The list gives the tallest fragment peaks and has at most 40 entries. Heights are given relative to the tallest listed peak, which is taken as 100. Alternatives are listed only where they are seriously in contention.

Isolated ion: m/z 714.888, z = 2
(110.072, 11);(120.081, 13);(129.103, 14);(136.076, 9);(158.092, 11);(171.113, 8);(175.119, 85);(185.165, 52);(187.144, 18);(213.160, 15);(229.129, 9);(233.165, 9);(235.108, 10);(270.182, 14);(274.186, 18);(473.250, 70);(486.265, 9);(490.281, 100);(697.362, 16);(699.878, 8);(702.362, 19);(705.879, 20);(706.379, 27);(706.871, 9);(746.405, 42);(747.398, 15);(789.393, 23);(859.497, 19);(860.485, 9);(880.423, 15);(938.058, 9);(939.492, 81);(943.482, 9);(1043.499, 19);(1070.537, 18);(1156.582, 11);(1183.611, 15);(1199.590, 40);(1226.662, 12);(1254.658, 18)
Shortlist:
1) VIGVDRSPDMLAR [99%]
Modified residues: none | Theoretical neutral mass: 1427.7555 Da | Cleavages seen: 9 of 12 | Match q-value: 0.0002 | Species: Frankia alni
Explained peaks:
158.092  y1-NH3
171.113  internal IG
175.119  y1
185.165  a2
213.160  b2
229.129  y2-NH3
270.182  b3
473.250  y8^2+
490.281  y4
702.362  y6
705.879  precursor-H2O^2+
706.379  precursor-NH3^2+
789.393  y7
939.492  b9
1043.499  y9-NH3
1070.537  b10
1183.611  b11
1199.590  y11-NH3
1226.662  a12
1254.658  b12

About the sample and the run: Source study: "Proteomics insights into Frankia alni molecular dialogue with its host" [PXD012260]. Biological source: Frankia alni ACN14a. Sample conditions: strain: ACN14a. Protein digestion was performed with trypsin. Mass spectrometer: Q Exactive.